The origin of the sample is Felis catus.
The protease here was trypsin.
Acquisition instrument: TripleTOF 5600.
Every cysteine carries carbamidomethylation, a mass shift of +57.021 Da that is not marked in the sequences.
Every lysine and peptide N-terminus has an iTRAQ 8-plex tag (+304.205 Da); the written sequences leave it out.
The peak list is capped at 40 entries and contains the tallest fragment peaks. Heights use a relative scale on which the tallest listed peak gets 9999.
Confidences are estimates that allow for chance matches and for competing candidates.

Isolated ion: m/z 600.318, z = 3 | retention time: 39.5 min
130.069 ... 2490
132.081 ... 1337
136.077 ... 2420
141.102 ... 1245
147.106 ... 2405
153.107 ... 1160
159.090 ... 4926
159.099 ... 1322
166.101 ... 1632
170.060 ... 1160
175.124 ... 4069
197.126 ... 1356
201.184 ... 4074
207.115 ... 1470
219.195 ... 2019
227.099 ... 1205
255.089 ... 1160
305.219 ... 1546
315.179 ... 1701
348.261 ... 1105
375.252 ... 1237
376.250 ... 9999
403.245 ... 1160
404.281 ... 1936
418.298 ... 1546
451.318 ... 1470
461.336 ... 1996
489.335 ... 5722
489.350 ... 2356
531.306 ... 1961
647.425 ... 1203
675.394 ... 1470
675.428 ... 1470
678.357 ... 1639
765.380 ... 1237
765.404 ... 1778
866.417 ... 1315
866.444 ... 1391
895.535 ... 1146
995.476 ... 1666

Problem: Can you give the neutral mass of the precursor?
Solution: 1797.932 Da, from (m/z − 1.00728) × 3.

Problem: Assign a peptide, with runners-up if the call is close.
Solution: ALWEETSFQLDR (prob. 99%)

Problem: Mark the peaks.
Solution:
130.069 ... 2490 ?
132.081 ... 1337 ?
136.077 ... 2420 ?
141.102 ... 1245 ?
147.106 ... 2405 ?
153.107 ... 1160 ?
159.090 ... 4926 immonium W
159.099 ... 1322 ?
166.101 ... 1632 ?
170.060 ... 1160 ?
175.124 ... 4069 ?
197.126 ... 1356 ?
201.184 ... 4074 ?
207.115 ... 1470 ?
219.195 ... 2019 ?
227.099 ... 1205 ?
255.089 ... 1160 ?
305.219 ... 1546 ?
315.179 ... 1701 ?
348.261 ... 1105 a1
375.252 ... 1237 ?
376.250 ... 9999 b1
403.245 ... 1160 ?
404.281 ... 1936 ?
418.298 ... 1546 ?
451.318 ... 1470 ?
461.336 ... 1996 a2
489.335 ... 5722 b2
489.350 ... 2356 ?
531.306 ... 1961 ?
647.425 ... 1203 a3
675.394 ... 1470 ?
675.428 ... 1470 ?
678.357 ... 1639 y5
765.380 ... 1237 y6
765.404 ... 1778 ?
866.417 ... 1315 ?
866.444 ... 1391 y7
895.535 ... 1146 ?
995.476 ... 1666 y8

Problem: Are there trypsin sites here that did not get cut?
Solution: No missed sites.